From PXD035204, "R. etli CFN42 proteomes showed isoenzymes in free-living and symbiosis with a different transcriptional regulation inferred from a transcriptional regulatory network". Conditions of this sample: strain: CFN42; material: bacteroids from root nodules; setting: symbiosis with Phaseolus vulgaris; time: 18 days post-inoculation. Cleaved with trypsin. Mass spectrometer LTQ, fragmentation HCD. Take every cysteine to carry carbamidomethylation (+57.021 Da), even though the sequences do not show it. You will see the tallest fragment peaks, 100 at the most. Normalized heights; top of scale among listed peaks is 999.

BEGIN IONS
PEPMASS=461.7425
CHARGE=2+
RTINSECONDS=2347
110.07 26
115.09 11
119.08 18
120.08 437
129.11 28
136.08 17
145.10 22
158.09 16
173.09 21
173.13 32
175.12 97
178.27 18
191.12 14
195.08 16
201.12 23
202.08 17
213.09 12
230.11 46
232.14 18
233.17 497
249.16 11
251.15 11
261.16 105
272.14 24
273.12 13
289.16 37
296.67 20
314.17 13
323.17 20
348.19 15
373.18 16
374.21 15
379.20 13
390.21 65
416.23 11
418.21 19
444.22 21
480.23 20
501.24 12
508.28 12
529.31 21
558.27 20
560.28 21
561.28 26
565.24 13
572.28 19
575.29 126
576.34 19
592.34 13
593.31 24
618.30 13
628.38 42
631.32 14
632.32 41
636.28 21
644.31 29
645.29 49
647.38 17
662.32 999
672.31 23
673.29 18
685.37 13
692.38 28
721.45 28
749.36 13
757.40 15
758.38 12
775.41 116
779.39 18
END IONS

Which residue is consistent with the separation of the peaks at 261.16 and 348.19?
The difference is 87.03, which corresponds to serine (S), residue mass 87.03.

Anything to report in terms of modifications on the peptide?
No, none.

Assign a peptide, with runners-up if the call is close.
FLSNATNR
Probability: 99%

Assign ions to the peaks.
175.12: y(1), 289.16: y(2), 390.21: y(3), 575.29: y(5), 662.32: y(6), 775.41: y(7), 261.16: b(2), 348.19: b(3), 158.09: y(1)-NH3, 272.14: y(2)-NH3, 373.18: y(3)-NH3, 558.27: y(5)-NH3, 644.31: y(6)-H2O, 645.29: y(6)-NH3, 757.40: y(7)-H2O, 758.38: y(7)-NH3, 379.20: y(7)-H2O++, 444.22: b(4)-H2O, 233.17: a(2), 145.10: internal-AT-CO, 173.09: internal-AT, 173.13: internal-LS-CO, 201.12: internal-LS, 202.08: internal-SN, 273.12: internal-SNA, 120.08: Imm-F